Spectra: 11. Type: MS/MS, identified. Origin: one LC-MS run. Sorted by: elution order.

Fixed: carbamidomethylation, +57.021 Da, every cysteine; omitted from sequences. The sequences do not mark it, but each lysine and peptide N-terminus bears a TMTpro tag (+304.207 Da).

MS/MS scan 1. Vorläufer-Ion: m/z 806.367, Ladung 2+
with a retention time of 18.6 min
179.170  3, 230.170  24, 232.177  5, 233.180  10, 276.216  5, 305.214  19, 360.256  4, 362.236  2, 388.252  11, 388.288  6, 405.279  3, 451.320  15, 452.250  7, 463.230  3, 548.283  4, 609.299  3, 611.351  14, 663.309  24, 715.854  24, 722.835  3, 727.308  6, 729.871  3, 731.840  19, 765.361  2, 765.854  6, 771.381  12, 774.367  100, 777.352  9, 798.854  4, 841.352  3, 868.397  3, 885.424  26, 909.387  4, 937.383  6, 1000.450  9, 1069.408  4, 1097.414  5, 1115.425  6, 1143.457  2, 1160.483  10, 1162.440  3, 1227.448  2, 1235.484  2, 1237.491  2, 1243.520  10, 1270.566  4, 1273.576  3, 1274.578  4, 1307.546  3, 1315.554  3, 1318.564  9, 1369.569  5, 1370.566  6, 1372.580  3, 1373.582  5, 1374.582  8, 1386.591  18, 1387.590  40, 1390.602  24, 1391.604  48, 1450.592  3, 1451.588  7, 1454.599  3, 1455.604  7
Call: M[Oxidation]CDNCCK
Confidence: 0.99
Alternatives: none
Monoisotopic mass: 1610.7170 Da | Share of listed intensity explained: 42% | Bond coverage: 6 of 6 | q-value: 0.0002 | Protein: ATP-dependent DNA helicase Q1 (RECQL, P46063) | Precursor neutral mass: 1610.719 Da | Stretches of unproven order: none
Assigned peaks: {"774.367": "prec-CH4SO++", "885.424": "y4", "663.309": "b3-CH4SO", "305.214": "whole tag", "451.320": "y1", "611.351": "y2", "771.381": "y3", "1160.483": "y6", "777.352": "b4-CH4SO", "1000.450": "y5", "452.250": "b1", "937.383": "b5-CH4SO", "727.308": "b3", "1097.414": "b6-CH4SO", "548.283": "b2-CH4SO", "868.397": "y4-NH3", "841.352": "b4", "1143.457": "y6-NH3"}

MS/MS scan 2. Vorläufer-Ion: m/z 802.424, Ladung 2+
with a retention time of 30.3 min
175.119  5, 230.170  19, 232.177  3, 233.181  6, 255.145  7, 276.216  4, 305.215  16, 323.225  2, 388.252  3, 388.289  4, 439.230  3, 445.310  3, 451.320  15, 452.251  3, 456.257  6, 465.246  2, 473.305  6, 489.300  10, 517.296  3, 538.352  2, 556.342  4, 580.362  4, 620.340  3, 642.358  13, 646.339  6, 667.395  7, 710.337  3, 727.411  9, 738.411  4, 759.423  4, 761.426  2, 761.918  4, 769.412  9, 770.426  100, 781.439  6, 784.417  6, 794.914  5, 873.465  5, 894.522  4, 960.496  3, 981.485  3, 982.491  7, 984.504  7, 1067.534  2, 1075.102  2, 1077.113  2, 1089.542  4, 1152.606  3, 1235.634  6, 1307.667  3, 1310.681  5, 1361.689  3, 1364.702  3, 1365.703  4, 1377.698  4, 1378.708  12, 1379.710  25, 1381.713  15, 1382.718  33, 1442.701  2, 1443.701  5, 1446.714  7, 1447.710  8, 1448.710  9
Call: M[Oxidation]EELNSEK
Confidence: 0.90
Alternatives: none
Monoisotopic mass: 1602.8420 Da | Share of listed intensity explained: 37% | Bond coverage: 6 of 7 | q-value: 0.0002 | Protein: Glycogen debranching enzyme (AGL, P35573) | Precursor neutral mass: 1602.833 Da | Stretches of unproven order: none
Assigned peaks: {"770.426": "prec-CH4SO++", "305.215": "whole tag", "451.320": "y1", "667.395": "y3", "646.339": "b3-CH4SO", "781.439": "y4", "873.465": "b5-CH4SO", "759.423": "b4-CH4SO", "894.522": "y5", "580.362": "y2", "1089.542": "b7-CH4SO", "710.337": "b3", "452.251": "b1", "517.296": "b2-CH4SO", "1152.606": "y7", "960.496": "b6-CH4SO"}

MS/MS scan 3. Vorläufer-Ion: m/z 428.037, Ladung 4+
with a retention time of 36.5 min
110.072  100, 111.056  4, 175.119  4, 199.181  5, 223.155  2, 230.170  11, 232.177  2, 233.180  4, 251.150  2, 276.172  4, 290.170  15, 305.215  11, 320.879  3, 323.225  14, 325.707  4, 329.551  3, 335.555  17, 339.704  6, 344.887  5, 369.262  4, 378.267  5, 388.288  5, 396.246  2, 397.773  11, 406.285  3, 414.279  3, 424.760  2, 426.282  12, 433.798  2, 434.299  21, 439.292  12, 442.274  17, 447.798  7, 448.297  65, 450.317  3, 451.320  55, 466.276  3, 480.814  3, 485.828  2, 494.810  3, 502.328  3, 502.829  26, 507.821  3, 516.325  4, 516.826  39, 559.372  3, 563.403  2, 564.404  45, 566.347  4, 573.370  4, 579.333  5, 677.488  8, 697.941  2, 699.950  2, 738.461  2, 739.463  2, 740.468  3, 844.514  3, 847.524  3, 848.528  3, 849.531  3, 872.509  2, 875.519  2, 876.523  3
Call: KGTHLLK
Confidence: 0.99
Alternatives: none
Monoisotopic mass: 1708.1181 Da | Share of listed intensity explained: 58% | Bond coverage: 6 of 6 | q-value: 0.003 | Protein: Transcription elongation factor SPT6 (SUPT6H, Q7KZ85) | Precursor neutral mass: 1708.119 Da | Stretches of unproven order: none
Assigned peaks: {"110.072": "Imm-H", "448.297": "b3++", "451.320": "y1", "564.404": "y2", "516.826": "b4++", "439.292": "b3-H2O++", "305.215": "whole tag", "397.773": "b2++", "677.488": "y3", "344.887": "b4+++", "369.262": "b1++", "573.370": "b5++", "507.821": "b4-H2O++", "251.150": "internal HL", "223.155": "internal HL-CO"}

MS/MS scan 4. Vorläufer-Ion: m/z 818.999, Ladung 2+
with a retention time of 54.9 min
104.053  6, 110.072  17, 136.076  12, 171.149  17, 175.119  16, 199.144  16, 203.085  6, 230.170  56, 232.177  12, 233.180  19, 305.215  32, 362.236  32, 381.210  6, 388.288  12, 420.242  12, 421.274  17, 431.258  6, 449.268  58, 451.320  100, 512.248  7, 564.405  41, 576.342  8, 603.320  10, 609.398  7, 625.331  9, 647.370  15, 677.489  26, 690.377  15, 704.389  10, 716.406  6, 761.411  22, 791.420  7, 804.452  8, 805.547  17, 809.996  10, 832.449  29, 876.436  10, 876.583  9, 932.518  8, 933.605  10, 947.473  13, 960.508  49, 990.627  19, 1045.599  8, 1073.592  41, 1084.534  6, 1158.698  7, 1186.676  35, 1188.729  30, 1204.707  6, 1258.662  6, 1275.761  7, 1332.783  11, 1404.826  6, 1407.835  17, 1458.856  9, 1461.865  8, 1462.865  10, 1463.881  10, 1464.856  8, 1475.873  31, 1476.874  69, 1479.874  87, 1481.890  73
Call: GSPTGGAQLLK
Confidence: 0.99
Alternatives: none
Monoisotopic mass: 1635.9805 Da | Share of listed intensity explained: 50% | Bond coverage: 9 of 10 | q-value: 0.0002 | Protein: Ribosomal RNA processing protein 1 homolog B (RRP1B, Q14684) | Precursor neutral mass: 1635.983 Da | Stretches of unproven order: P3-T4
Assigned peaks: {"451.320": "y1", "449.268": "b2", "960.508": "b8", "564.405": "y2", "1073.592": "b9", "1186.676": "b10", "305.215": "whole tag", "362.236": "b1", "1188.729": "y9", "832.449": "b7", "677.489": "y3", "761.411": "b6", "990.627": "y7", "421.274": "a2", "805.547": "y4", "647.370": "b4", "809.996": "prec-H2O++", "933.605": "y6", "704.389": "b5", "876.583": "y5", "932.518": "a8", "804.452": "a7", "1045.599": "a9", "1275.761": "y10", "512.248": "internal PTGGAQ", "431.258": "b2-H2O"}

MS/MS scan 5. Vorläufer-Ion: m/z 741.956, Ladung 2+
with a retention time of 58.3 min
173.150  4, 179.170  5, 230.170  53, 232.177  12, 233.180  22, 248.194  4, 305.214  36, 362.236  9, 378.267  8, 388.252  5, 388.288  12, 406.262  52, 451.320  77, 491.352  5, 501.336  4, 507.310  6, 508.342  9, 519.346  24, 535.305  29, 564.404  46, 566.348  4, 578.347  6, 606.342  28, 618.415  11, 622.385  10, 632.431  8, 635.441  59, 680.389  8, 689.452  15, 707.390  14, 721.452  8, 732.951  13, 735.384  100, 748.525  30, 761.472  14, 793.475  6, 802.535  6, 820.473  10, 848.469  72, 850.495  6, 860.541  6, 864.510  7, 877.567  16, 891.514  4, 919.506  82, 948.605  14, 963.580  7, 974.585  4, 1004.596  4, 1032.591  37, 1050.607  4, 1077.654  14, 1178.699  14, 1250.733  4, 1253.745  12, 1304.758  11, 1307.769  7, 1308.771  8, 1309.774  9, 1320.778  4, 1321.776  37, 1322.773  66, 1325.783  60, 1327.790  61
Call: TEAEIALK
Confidence: 0.99
Alternatives: none
Monoisotopic mass: 1481.8950 Da | Share of listed intensity explained: 58% | Bond coverage: 7 of 7 | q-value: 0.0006 | Protein: Plectin (PLEC, Q15149) | Precursor neutral mass: 1481.897 Da | Stretches of unproven order: none
Assigned peaks: {"735.384": "b4", "919.506": "b6", "451.320": "y1", "848.469": "b5", "635.441": "y3", "406.262": "b1", "564.404": "y2", "1032.591": "b7", "305.214": "whole tag", "748.525": "y4", "535.305": "b2", "606.342": "b3", "877.567": "y5", "707.390": "a4", "948.605": "y6", "1077.654": "y7", "732.951": "prec-H2O++", "618.415": "y3-NH3", "820.473": "a5", "378.267": "a1", "578.347": "a3", "507.310": "a2", "860.541": "y5-NH3", "1004.596": "a7", "891.514": "a6"}

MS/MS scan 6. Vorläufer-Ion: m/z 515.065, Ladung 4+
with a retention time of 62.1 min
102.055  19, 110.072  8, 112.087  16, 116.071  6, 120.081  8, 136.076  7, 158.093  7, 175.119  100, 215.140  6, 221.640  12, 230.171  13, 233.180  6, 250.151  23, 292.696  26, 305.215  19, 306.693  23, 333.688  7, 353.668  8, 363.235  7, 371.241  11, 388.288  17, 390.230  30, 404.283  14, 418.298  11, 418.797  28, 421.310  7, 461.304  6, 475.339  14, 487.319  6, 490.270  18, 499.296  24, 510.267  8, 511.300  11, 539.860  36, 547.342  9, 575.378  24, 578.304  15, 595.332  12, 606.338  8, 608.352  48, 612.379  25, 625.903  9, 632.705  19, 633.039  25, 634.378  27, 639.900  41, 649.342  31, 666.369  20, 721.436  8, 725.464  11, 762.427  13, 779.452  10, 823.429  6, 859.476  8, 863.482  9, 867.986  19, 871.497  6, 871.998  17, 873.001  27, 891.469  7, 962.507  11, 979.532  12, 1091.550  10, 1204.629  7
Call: VKLEAEIATYRR
Confidence: 0.99
Alternatives: none
Monoisotopic mass: 2056.2290 Da | Share of listed intensity explained: 50% | Bond coverage: 9 of 11 | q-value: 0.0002 | Protein: Keratin, type I cytoskeletal 18 (KRT18, P05783) | Precursor neutral mass: 2056.231 Da | Stretches of unproven order: T9-R11
Assigned peaks: {"175.119": "y1", "639.900": "b6++", "539.860": "b4++", "649.342": "y5-NH3", "390.230": "y6++", "418.797": "b2++", "575.378": "b5++", "666.369": "y5", "305.215": "whole tag", "102.055": "Imm-E", "490.270": "y8++", "112.087": "Imm-R-NH3", "578.304": "y4-NH3", "404.283": "b1", "475.339": "b3++", "762.427": "y6-NH3", "979.532": "y8", "595.332": "y4", "962.507": "y8-NH3", "1091.550": "y9-NH3", "779.452": "y6", "136.076": "Imm-Y", "333.688": "y5++", "1204.629": "y10-NH3", "891.469": "y7-NH3", "158.093": "y1-NH3"}

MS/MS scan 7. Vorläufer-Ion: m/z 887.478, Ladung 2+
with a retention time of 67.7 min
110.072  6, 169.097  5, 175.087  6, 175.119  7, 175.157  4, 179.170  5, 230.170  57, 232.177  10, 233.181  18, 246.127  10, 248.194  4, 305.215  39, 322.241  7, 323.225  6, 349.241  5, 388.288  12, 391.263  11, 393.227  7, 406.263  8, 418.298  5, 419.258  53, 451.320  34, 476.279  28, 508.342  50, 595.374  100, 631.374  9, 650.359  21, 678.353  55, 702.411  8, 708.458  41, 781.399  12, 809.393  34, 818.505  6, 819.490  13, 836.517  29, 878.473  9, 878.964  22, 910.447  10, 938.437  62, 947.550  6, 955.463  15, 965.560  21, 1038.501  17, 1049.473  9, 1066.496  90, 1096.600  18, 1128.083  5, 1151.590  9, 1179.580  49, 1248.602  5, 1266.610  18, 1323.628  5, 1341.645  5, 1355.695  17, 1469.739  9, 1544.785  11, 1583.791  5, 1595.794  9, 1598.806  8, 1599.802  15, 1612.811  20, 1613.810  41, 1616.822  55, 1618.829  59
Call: NGW[Oxidation]MEQISGK
Confidence: 0.99
Alternatives: none
Monoisotopic mass: 1772.9377 Da | Share of listed intensity explained: 66% | Bond coverage: 9 of 9 | Protein: Heterochromatin protein 1-binding protein 3 (HP1BP3, Q5SSJ5) | Precursor neutral mass: 1772.941 Da | Stretches of unproven order: none
Assigned peaks: {"595.374": "y3", "1066.496": "b6", "938.437": "b5", "678.353": "b3", "419.258": "b1", "508.342": "y2", "1179.580": "b7", "708.458": "y4", "305.215": "whole tag", "809.393": "b4", "451.320": "y1", "836.517": "y5", "476.279": "b2", "878.964": "prec-NH3++", "965.560": "y6", "650.359": "a3", "1266.610": "b8", "1096.600": "y7", "1038.501": "a6", "1355.695": "y9", "819.490": "y5-NH3", "781.399": "a4", "391.263": "a1", "910.447": "a5", "878.473": "prec-H2O++", "1151.590": "a7", "1049.473": "b6-NH3", "947.550": "y6-H2O", "818.505": "y5-H2O", "1248.602": "b8-H2O", "1323.628": "b9"}

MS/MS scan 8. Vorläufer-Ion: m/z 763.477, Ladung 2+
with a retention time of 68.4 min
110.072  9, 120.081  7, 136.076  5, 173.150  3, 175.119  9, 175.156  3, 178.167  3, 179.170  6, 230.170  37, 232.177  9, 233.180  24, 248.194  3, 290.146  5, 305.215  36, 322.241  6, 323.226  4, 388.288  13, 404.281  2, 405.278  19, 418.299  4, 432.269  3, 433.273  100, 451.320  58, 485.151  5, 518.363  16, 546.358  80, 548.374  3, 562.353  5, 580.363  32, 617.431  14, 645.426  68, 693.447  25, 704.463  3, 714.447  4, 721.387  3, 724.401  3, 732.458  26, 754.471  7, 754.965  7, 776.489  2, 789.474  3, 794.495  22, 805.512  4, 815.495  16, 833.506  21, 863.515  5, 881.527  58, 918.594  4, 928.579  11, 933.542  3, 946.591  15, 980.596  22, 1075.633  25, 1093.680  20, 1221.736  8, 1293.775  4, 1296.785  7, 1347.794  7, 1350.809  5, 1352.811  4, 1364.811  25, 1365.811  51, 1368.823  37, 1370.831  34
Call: QLVSTLEK
Confidence: 0.99
Alternatives: none
Monoisotopic mass: 1524.9372 Da | Share of listed intensity explained: 67% | Bond coverage: 7 of 7 | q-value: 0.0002 | Protein: Myosin-14 (MYH14, Q7Z406) | Precursor neutral mass: 1524.939 Da | Stretches of unproven order: none
Assigned peaks: {"433.273": "b1", "546.358": "b2", "645.426": "b3", "451.320": "y1", "881.527": "y5", "305.215": "whole tag", "580.363": "y2", "732.458": "b4", "693.447": "y3", "1075.633": "b7", "980.596": "y6", "794.495": "y4", "833.506": "b5", "1093.680": "y7", "405.278": "a1", "518.363": "a2", "815.495": "b5-H2O", "946.591": "b6", "617.431": "a3", "928.579": "b6-H2O", "754.965": "prec-NH3++", "754.471": "prec-H2O++", "863.515": "y5-H2O", "562.353": "y2-H2O", "918.594": "a6", "714.447": "b4-H2O", "805.512": "a5", "704.463": "a4", "776.489": "y4-H2O"}

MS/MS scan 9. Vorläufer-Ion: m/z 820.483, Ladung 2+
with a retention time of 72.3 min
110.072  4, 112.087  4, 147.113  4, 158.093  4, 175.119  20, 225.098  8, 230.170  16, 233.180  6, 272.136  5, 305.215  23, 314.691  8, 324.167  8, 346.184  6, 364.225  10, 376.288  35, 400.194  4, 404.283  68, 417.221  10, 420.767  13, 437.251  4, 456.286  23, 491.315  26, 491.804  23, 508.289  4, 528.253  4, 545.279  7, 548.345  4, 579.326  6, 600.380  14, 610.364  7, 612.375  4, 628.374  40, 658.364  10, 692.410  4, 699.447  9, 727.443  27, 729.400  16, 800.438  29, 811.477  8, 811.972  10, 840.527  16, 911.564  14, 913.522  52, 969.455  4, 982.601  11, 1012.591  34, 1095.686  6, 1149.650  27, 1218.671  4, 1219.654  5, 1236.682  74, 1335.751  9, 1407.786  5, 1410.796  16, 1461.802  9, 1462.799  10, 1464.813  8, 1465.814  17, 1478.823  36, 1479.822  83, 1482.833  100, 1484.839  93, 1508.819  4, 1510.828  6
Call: VSHVLAALQAGNR
Confidence: 0.99
Alternatives: none
Monoisotopic mass: 1638.9490 Da | Share of listed intensity explained: 60% | Bond coverage: 11 of 12 | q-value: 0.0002 | Protein: Talin-1 (TLN1, Q9Y490) | Precursor neutral mass: 1638.951 Da | Stretches of unproven order: G11-N12
Assigned peaks: {"1236.682": "y12", "404.283": "b1", "913.522": "y9", "628.374": "b3", "376.288": "a1", "1012.591": "y10", "800.438": "y8", "1149.650": "y11", "727.443": "b4", "491.315": "b2", "456.286": "b6++", "305.215": "whole tag", "491.804": "b7++", "175.119": "y1", "729.400": "y7", "840.527": "b5", "600.380": "a3", "911.564": "b6", "982.601": "b7", "658.364": "y6", "417.221": "y4", "811.972": "prec-NH3++", "699.447": "a4", "324.167": "internal SHV", "811.477": "prec-H2O++", "225.098": "internal SH", "545.279": "y5", "610.364": "b3-H2O", "1095.686": "b8", "346.184": "y3", "272.136": "y2-NH3", "1219.654": "y12-NH3", "110.072": "Imm-H", "528.253": "y5-NH3", "112.087": "Imm-R-NH3", "400.194": "y4-NH3", "612.375": "b9++", "158.093": "y1-NH3", "437.251": "internal SHVL", "1218.671": "y12-H2O", "548.345": "b8++"}

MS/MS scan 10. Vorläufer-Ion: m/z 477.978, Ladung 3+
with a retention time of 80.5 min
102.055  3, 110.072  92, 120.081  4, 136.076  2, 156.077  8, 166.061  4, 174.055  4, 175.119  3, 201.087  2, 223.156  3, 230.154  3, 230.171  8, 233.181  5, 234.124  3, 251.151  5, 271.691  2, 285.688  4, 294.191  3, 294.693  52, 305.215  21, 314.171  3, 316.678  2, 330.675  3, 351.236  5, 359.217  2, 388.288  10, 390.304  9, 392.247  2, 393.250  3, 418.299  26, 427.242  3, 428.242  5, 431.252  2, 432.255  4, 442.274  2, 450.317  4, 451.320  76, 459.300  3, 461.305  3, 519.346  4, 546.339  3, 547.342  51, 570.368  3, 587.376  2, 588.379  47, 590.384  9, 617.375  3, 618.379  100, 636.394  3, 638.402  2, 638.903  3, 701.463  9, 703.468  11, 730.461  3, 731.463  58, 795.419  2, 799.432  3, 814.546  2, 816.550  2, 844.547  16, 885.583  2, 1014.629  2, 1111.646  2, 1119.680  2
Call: IEALLHK
Confidence: 0.99
Alternatives: none
Monoisotopic mass: 1430.9106 Da | Share of listed intensity explained: 83% | Bond coverage: 6 of 6 | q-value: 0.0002 | Protein: Presequence protease, mitochondrial (PITRM1, Q5JRX3) | Precursor neutral mass: 1430.912 Da | Stretches of unproven order: none
Assigned peaks: {"618.379": "b3", "110.072": "Imm-H", "451.320": "y1", "731.463": "b4", "294.693": "y2++", "547.342": "b2", "588.379": "y2", "418.299": "b1", "305.215": "whole tag", "844.547": "b5", "703.468": "a4", "390.304": "a1", "590.384": "a3", "701.463": "y3", "351.236": "y3++", "251.151": "internal LH", "519.346": "a2", "223.156": "internal LH-CO", "570.368": "y2-H2O", "314.171": "internal EAL", "102.055": "Imm-E", "816.550": "a5", "814.546": "y4", "201.087": "internal EA", "885.583": "y5", "1014.629": "y6"}

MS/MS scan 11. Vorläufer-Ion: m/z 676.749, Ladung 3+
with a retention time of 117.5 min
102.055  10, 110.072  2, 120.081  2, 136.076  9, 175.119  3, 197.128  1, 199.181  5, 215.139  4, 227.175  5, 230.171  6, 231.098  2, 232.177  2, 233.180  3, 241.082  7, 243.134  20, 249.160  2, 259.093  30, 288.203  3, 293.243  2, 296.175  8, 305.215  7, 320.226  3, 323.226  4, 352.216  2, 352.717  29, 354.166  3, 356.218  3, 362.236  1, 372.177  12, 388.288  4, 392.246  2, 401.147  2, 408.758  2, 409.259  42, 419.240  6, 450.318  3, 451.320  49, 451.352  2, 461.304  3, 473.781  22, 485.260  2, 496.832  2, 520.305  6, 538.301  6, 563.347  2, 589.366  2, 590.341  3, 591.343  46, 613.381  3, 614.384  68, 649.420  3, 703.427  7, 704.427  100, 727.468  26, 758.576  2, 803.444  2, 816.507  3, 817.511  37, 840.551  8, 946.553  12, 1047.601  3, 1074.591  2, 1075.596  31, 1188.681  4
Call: SQALIEELLLYK
Confidence: 0.99
Alternatives: none
Monoisotopic mass: 2027.2164 Da | Share of listed intensity explained: 73% | Bond coverage: 11 of 11 | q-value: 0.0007 | Protein: Regulation of nuclear pre-mRNA domain-containing protein 2 (RPRD2, Q5VT52) | Precursor neutral mass: 2027.225 Da | Stretches of unproven order: none
Assigned peaks: {"704.427": "b4", "614.384": "y2", "451.320": "y1", "591.343": "b3", "817.511": "b5", "1075.596": "b7", "259.093": "internal EE", "727.468": "y3", "243.134": "internal IE", "372.177": "internal IEE", "946.553": "b6", "102.055": "Imm-E", "136.076": "Imm-Y", "840.551": "y4", "305.215": "whole tag", "241.082": "internal EE-H2O", "520.305": "b2", "199.181": "internal LI-CO", "227.175": "internal LI", "1188.681": "b8", "215.139": "internal IE-CO", "354.166": "internal IEE-H2O", "356.218": "internal LIE", "1047.601": "a7", "231.098": "internal EE-CO", "563.347": "a3", "392.246": "b1", "485.260": "internal LIEE"}

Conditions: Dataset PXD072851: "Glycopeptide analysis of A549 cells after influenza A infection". Sample details: organism: Homo sapiens; influenza A virus; strain: A549; material: cells; fraction: F14. The enzyme used for digestion was trypsin. These are HCD spectra.